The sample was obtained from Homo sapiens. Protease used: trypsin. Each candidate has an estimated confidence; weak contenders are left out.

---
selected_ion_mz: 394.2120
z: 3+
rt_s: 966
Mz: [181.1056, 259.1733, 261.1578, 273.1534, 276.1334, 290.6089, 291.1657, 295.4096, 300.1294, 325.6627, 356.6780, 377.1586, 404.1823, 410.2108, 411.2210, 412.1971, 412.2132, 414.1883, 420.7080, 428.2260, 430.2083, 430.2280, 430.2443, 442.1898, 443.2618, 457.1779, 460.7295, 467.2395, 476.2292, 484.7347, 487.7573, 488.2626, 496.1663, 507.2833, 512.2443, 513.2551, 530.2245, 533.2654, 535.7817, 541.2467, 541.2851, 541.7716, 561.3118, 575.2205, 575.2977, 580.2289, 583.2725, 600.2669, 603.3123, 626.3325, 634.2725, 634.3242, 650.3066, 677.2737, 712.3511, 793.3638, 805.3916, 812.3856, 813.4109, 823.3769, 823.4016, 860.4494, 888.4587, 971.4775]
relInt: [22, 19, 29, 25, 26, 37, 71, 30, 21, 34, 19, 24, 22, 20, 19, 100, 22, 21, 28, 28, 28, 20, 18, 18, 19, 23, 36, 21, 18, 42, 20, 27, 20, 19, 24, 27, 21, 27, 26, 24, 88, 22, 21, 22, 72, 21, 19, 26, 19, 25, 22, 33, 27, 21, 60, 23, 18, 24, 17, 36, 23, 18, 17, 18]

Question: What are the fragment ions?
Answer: {"y3-18": 273.1534, "y3": 291.1657, "y6(2+)": 356.6780, "y4-18": 410.2108, "y7-17(2+)": 412.1971, "y7(2+)": 420.7080, "y4": 428.2260, "y9-17(2+)": 476.2292, "y9(2+)": 484.7347, "y10(2+)": 541.2851, "y5": 575.2977, "y6": 712.3511, "y7-17": 823.3769}

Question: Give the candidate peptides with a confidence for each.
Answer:
#1 VLGAQHFHSGK (confidence 99%)

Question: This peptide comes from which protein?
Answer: E3 ubiquitin-protein ligase TRIM21 (TRIM21, P19474), residues 331 to 341.